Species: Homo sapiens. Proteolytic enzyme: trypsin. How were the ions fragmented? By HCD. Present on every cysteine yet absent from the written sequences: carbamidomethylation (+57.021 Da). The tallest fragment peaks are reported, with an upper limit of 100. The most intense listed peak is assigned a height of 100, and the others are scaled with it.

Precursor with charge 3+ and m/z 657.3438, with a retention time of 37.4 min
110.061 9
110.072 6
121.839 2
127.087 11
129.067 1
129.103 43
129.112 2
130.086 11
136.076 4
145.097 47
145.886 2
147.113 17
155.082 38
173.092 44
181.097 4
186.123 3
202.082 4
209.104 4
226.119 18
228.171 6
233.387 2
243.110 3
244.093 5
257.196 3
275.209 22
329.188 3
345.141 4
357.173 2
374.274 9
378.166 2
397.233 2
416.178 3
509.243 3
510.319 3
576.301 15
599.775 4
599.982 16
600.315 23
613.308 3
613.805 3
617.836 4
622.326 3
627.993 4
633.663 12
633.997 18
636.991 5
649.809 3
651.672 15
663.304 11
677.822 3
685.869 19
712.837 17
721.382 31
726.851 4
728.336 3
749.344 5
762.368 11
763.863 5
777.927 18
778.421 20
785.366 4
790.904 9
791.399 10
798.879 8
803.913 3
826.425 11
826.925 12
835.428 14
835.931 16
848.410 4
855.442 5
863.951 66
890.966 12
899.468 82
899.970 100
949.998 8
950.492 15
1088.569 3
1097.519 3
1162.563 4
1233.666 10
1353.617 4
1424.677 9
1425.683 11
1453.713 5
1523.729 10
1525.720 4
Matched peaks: 147.113 (y1 +K); 275.209 (y2 +K); 374.274 (y3 +V); 1233.666 (y9); 685.869 (y10++ +H); 721.382 (y11++ +A); 777.927 (y12++ +I); 863.951 (y14++ +GD); 576.301 (y14+++); 899.468 (y15++ +A); 599.982 (y15+++); 949.998 (y16++ +T); 633.663 (y16+++); 173.092 (b2 +AT); 416.178 (b5 +AGD); 749.344 (b13++); 798.879 (b14++ +V); 848.410 (b15++ +V); 129.103 (y1-H2O); 130.086 (y1-NH3); 257.196 (y2-H2O); 826.925 (y13-NH3++); 855.442 (y14-NH3++); 155.082 (b2-H2O); 226.119 (b3-H2O); 145.097 (a2); 651.672 (parent-NH3+++); 129.067 (int AG); 209.104 (int AH); 228.171 (int VK); 244.093 (int AGD); 345.141 (int TAGD); 378.166 (int DYV); 110.072 (imm(H)); 136.076 (imm(Y)); 600.315 (y15+++ M+1); 633.997 (y16+++ M+1); 899.970 (y15++ M+1); 950.492 (y16++ M+1)
Hits: {"ATAGDIAHYYRDYVVKK": "confident"}
Theoretical neutral mass: 1969.0058 Da | Share of listed intensity explained: 73% | Taxon: Homo sapiens | Stretches of unproven order: G4-D5, Y9-Y13